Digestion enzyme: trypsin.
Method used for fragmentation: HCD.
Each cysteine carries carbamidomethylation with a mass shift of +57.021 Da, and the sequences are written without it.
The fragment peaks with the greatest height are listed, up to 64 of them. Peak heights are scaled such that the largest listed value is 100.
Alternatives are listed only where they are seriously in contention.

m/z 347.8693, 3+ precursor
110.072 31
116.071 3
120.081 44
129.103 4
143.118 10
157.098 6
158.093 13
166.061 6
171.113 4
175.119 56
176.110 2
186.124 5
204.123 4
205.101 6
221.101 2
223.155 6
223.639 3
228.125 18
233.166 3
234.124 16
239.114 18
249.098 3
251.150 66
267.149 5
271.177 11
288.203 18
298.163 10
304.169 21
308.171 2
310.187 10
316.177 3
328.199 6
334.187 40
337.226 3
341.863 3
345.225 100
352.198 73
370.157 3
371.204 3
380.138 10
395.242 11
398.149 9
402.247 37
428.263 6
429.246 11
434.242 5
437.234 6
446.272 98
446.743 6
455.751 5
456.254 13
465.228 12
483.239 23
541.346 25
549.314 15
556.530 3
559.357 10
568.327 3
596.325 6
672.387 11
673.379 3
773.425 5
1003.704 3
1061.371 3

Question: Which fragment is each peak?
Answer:
y1 +R 175.12
y2 +L 288.20
y3 +G 345.23
y4 +T 446.27
y4(2+) 223.64
y5 +L 559.36
b2 +LH 251.15
b3 +T 352.20
b4 +M 483.24
b5 +L 596.33
b8(2+) +TGL 434.24
y1-NH3 158.09
y2-NH3 271.18
y3-NH3 328.20
y4-H2O 428.26
y4-NH3 429.25
y5-H2O 541.35
y6-H2O 672.39
y8-H2O(2+) 455.75
b3-H2O 334.19
b4-H2O 465.23
a2 223.16
a5 568.33
precursor-H2O(3+) 341.86
internal GL-CO 143.12
internal GL 171.11
internal HT-H2O 221.10
internal HT 239.11
internal HTM 370.16
imm H 110.07

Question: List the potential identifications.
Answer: LHTMLTGLR
Estimated probability: 99%

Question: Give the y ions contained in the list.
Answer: y1, y2, y3, y4 and y5.

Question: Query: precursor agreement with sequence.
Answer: Taking 347.8673 as the calculated m/z, the error equals +5.7 ppm.

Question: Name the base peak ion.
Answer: Ion: y3. m/z: 345.225. Corresponds to the last 3 residues (GLR), charge 1+.

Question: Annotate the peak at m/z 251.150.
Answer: The signal at m/z 251.150 corresponds to b2, namely the first 2 residues (LH), charge 1+.